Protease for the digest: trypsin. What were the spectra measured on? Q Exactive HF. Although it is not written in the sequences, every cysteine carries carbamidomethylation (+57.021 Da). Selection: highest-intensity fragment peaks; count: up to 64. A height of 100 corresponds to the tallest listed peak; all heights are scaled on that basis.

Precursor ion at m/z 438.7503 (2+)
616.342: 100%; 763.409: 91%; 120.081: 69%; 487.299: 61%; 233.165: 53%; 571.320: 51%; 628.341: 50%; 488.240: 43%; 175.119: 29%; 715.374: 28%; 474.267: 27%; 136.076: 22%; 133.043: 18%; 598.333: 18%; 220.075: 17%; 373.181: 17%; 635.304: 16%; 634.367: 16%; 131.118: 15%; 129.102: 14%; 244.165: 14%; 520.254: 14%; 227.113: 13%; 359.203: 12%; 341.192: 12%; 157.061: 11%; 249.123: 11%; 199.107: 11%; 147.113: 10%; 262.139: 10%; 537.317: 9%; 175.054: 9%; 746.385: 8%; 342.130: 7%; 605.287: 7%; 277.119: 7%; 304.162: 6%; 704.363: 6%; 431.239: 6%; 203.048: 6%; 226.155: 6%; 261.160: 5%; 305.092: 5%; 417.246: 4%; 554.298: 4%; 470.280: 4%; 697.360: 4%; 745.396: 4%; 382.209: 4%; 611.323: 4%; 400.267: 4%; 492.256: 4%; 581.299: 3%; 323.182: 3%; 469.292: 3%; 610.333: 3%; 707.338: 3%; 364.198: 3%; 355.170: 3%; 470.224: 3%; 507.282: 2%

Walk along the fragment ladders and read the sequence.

Since the precursor at m/z 438.7503 has charge 2+, its neutral mass is 875.486 Da.

The y-ion series, read from the C-terminus, with a start of 19.018 (water plus a proton):
y1 147.113: +128.095 = K
y2 244.165: +97.052 = P
y3 400.267: +156.102 = R
y4 487.299: +87.032 = S
y5 616.342: +129.043 = E
y6 763.409: +147.067 = F
The gap from the last y ion to the whole peptide (MH+) is 113.08, which corresponds to L/I

IFESRPK is the matched peptide, and its calculated mass is 875.487 Da. Note that the steps do not separate L from I.

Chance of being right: 0.99
Fragment matches: 147.113 [y1], 244.165 [y2], 400.267 [y3], 487.299 [y4], 616.342 [y5], 763.409 [y6], 382.209 [y6^2+], 261.160 [b2], 129.102 [y1-18], 226.155 [y2-18], 469.292 [y4-18], 598.333 [y5-18], 745.396 [y6-18], 746.385 [y6-17], 233.165 [a2], 249.123 [internal FE-28], 277.119 [internal FE], 323.182 [internal SRP-18], 341.192 [internal SRP], 355.170 [internal ESR-18], 373.181 [internal ESR], 520.254 [internal FESR], 120.081 [Imm-F]